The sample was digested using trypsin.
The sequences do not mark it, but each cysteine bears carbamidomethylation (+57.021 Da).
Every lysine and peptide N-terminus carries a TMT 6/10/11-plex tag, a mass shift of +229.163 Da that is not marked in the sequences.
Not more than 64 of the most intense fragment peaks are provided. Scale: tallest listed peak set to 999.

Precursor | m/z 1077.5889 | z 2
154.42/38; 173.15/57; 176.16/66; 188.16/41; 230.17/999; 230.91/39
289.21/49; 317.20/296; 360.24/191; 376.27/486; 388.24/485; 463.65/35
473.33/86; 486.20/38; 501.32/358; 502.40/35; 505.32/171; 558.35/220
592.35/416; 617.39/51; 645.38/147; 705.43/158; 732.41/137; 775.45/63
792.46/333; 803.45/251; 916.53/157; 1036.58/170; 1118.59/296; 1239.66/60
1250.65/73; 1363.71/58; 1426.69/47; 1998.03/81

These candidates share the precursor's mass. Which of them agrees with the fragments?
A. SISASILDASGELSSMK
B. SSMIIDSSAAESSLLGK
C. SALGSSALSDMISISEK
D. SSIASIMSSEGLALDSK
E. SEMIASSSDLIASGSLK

The answer is SALGSSALSDMISISEK, option C. Count the b and y ions that match: 2 for A, 2 for B, 15 for C, 2 for D and 3 for E.

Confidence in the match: confident
Fragment assignments:
* 230.17 = tag ion
* 289.21 = a1+
* 317.20 = b1+
* 360.24 = a2+
* 376.27 = y1+
* 388.24 = b2+
* 473.33 = a3+
* 501.32 = b3+
* 505.32 = y2+
* 558.35 = b4+
* 592.35 = y3+
* 645.38 = b5+
* 705.43 = y4+
* 732.41 = b6+
* 775.45 = y5-NH3+
* 792.46 = y5+
* 803.45 = b7+
* 916.53 = b8+
* 1036.58 = y7+
* 1118.59 = b10+